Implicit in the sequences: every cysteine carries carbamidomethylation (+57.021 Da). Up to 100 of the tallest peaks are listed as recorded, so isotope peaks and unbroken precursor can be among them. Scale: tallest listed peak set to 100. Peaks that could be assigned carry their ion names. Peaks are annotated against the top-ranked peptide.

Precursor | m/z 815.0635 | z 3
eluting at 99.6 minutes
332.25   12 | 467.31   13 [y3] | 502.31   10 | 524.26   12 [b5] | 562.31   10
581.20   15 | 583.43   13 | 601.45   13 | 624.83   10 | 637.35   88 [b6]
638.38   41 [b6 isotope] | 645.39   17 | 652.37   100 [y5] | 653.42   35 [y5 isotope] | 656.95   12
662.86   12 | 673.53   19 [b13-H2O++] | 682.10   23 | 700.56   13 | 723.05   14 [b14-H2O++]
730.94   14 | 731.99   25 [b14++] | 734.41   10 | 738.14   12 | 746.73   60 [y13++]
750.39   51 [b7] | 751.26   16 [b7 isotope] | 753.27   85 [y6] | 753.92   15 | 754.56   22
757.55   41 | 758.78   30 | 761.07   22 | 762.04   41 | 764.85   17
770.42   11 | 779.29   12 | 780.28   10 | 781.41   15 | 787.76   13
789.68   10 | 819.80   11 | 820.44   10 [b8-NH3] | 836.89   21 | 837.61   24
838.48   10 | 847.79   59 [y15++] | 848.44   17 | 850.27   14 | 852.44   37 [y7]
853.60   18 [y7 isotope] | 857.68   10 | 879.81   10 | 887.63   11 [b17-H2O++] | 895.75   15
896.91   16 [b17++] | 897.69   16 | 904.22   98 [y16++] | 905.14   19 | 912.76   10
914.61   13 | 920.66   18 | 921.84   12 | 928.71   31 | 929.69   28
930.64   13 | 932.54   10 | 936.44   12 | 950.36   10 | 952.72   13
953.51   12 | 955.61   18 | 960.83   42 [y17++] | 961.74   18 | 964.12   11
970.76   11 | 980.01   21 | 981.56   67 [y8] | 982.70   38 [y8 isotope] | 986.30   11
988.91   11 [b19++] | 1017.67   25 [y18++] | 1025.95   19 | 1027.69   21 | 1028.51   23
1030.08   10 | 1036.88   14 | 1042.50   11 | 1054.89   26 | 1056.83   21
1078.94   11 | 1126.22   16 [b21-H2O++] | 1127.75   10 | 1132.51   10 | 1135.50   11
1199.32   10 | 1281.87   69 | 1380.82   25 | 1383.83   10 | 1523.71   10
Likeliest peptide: (fo)-QGPVNLLSDPEQGVEVTGQYER
Match confidence: 0.85
Lower-ranked matches: none
Chemical formula: C104H163N29O39
Monoisotopic mass: 2442.1663 Da
Precursor mass error: +1.0 ppm
Bond coverage: 10 of 21
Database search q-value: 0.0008
Protein match: Inter-alpha-trypsin inhibitor heavy chain H4 (ITIH4, Q14624)
Protein positions: 754-775
Neutral mass: 2442.169 Da
Order not shown by the fragments: Q1-V4, S8-D9, P10-V14, G18-Q19, Y20-R22

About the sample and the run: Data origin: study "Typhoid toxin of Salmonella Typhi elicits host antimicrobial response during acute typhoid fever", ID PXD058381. The sample originates from Homo sapiens. Conditions of this sample: material: blood plasma, immunodepleted of 14 abundant proteins. The digesting enzyme was trypsin. Fragmentation was carried out by CID, with LTQ Orbitrap Elite as the instrument. Fragments were measured at unit resolution, so match them within 0.5 m/z.